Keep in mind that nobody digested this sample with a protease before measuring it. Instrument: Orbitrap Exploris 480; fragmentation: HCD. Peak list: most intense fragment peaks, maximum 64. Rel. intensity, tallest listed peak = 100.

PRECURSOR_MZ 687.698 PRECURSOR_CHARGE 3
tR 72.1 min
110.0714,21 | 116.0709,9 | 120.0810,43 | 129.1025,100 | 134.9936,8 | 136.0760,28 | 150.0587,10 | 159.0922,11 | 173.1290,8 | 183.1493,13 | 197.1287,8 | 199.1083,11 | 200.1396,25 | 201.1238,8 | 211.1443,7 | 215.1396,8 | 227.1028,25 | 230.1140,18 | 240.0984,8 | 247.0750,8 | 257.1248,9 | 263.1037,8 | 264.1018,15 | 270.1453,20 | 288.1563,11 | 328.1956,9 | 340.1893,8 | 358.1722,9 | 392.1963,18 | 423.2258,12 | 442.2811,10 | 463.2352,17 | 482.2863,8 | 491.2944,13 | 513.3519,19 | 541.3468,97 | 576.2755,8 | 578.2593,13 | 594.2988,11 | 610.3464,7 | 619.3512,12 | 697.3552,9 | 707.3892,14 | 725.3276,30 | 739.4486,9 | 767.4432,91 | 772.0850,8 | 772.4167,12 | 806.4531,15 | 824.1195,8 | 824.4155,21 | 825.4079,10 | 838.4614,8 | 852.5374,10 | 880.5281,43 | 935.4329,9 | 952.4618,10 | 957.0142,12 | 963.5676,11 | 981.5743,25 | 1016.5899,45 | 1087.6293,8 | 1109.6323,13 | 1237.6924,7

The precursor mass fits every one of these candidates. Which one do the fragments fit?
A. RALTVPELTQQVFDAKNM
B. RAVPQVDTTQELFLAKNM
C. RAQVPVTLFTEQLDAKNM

Answer A: RALTVPELTQQVFDAKNM. Match counts for b and y ions: 16 for A, 4 for B and 5 for C.

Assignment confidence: 99%
Interpreted peaks: 150.0587 = y1, 264.1018 = y2, 392.1963 = y3, 463.2352 = y4, 578.2593 = y5, 725.3276 = y6, 952.4618 = y8, 442.2811 = b4, 541.3468 = b5, 767.4432 = b7, 880.5281 = b8, 981.5743 = b9, 491.2944 = b9(2+), 1109.6323 = b10, 1237.6924 = b11, 619.3512 = b11(2+), 247.0750 = y2-NH3, 935.4329 = y8-NH3, 963.5676 = b9-H2O, 482.2863 = b9-H2O(2+), 610.3464 = b11-H2O(2+), 513.3519 = a5, 739.4486 = a7, 852.5374 = a8, 173.1290 = internal-TV-CO, 197.1287 = internal-VP, 199.1083 = internal-PE-CO, 200.1396 = internal-AK, 201.1238 = internal-TV, 215.1396 = internal-LT, 227.1028 = internal-PE, 230.1140 = internal-TQ, 257.1248 = internal-QQ, 263.1037 = internal-FD, 340.1893 = internal-PEL, 358.1722 = internal-TQQ, 697.3552 = internal-PELTQQ, 120.0810 = Imm-F